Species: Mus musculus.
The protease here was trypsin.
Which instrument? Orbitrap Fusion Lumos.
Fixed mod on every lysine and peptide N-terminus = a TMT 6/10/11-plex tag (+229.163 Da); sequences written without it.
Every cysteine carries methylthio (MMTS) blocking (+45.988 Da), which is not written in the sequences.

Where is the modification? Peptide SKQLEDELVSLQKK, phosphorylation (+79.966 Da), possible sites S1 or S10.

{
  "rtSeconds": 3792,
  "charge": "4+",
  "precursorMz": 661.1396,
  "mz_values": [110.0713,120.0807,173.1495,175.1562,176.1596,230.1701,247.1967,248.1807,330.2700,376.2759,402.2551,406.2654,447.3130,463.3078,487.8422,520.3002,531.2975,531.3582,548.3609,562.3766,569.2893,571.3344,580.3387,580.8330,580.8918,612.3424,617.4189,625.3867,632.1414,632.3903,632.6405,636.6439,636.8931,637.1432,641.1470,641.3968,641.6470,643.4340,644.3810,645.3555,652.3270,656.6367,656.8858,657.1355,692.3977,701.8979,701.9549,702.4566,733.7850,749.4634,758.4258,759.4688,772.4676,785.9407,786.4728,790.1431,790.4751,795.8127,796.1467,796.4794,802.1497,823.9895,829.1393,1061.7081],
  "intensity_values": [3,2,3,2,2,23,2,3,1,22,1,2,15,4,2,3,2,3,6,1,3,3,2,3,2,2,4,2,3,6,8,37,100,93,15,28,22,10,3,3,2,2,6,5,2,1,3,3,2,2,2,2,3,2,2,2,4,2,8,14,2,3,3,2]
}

The ion evidence from y5++ at 531.3582, y8++ at 701.9549 and y10++ at 823.9895 matches a modified S1 and not a modification on S10. S1 carries the modification: S(ph)KQLEDELVSLQKK.

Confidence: secure, 99%
What each peak is:
636.8931,precursor-H3PO4++++ 13C
637.1432,precursor-H3PO4++++ 13C2
636.6439,precursor-H3PO4++++
230.1701,cleaved tag
376.2759,y1
656.8858,precursor-NH3++++
657.1355,precursor-NH3++++ 13C
702.4566,y8++ 13C
531.3582,y5++
701.9549,y8++
571.3344,b6-H3PO4++
823.9895,y10++
487.8422,y4++
580.8918,y6++
759.4688,y9++
1061.7081,y5
692.3977,b8-H3PO4++
656.6367,precursor-H2O++++